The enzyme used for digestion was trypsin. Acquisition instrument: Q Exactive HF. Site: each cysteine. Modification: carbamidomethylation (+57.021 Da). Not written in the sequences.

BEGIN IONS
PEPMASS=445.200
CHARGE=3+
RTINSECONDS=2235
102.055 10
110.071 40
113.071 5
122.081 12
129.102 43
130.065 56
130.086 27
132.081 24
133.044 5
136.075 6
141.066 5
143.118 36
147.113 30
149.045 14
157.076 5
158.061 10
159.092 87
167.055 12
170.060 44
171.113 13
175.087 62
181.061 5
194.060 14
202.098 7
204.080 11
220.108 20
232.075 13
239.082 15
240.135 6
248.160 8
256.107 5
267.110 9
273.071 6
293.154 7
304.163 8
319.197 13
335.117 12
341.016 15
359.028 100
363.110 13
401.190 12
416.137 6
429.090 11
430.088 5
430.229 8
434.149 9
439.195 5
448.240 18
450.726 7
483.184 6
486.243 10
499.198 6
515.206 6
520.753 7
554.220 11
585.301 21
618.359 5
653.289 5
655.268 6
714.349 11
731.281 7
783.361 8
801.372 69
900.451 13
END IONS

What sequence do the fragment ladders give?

Neutral precursor mass: 1332.578 Da, from m/z 445.200 at charge 3+.

Stepping through the y ions from the C-terminus, beginning from water plus a proton (19.018):
y1 147.113: +128.095 = K
y2 248.160: +101.047 = T
y3 319.197: +71.037 = A
y4 448.240: +129.043 = E
y5 585.301: +137.061 = H
y6 714.349: +129.048 = E
y7 801.372: +87.023 = S
y8 900.451: +99.079 = V
Delta (MH+ - last y): 433.13 = an open gap

b-ion series, N-terminus onward, starting at 1.007 (a proton):
b 363.110: +362.103 = an open gap
b 434.149: +71.039 = A

Together the steps give [362.103 Da]AVSEHEATK, with each open stretch written as its mass.

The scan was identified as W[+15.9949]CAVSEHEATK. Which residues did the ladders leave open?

362.103 Da is W[+15.9949]C[+57.0215], whose residues add up to 362.105.
Whole peptide: calculated 1332.577 Da, measured 1332.578.

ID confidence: fairly high
Identified fragments: y1 (147.11); y2 (248.16); y3 (319.20); y4 (448.24); y5 (585.30); y5^2 (293.15); y6 (714.35); y7 (801.37); y7^2 (401.19); y8 (900.45); y8^2 (450.73); y9^2 (486.24); b2 (363.11); b3 (434.15); y1-H2O (129.10); y1-NH3 (130.09); y4-H2O (430.23); y7-H2O (783.36); b3-H2O (416.14); b4-H2O (515.21); b6-H2O (731.28); b8-H2O^2 (499.20); a1 (175.09); a2 (335.12); parent-H2O^3 (439.20); internal-AV-CO (143.12); internal-AV (171.11); internal-CA-CO (204.08); internal-CA (232.08); internal-EH (267.11); internal-SEHE (483.18); immonium E (102.06); immonium H (110.07); immonium C(cam) (133.04); immonium W (159.09)